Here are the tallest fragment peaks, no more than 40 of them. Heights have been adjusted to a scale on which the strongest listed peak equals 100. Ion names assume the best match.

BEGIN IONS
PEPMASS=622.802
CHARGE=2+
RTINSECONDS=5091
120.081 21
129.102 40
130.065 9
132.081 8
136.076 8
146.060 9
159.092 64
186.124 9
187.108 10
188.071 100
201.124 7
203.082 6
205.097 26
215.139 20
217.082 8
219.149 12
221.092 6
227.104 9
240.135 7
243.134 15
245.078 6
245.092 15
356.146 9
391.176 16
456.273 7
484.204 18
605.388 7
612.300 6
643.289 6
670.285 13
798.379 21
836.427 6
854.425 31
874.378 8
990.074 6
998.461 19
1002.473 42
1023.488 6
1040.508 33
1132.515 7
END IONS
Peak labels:
205.097  y1
391.176  y2
874.378  y6
1002.473  y7
243.134  b2
854.425  b7
1040.508  b8
1023.488  b8-NH3
215.139  a2
356.146  int. PEE
484.204  int. PEEQ
670.285  int. PEEQW
159.092  W immonium
Likeliest peptide: IEKPEEQWW (high, 99%)
Mods: none
Share of listed intensity explained: 45%
Bonds covered: 4 of 8
Stretches of unproven order: I1-E2, P4-Q7

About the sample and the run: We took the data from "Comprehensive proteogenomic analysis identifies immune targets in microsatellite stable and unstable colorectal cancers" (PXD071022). The analysed material came from Homo sapiens. Sample conditions: material: primary tumor tissue (large intestine); clinical group: colorectal adenocarcinoma; extract: HLA class I peptides (W6/32 immunoprecipitation). The samples were not digested with a protease. The mass spectrometer used for acquisition was Orbitrap Ascend.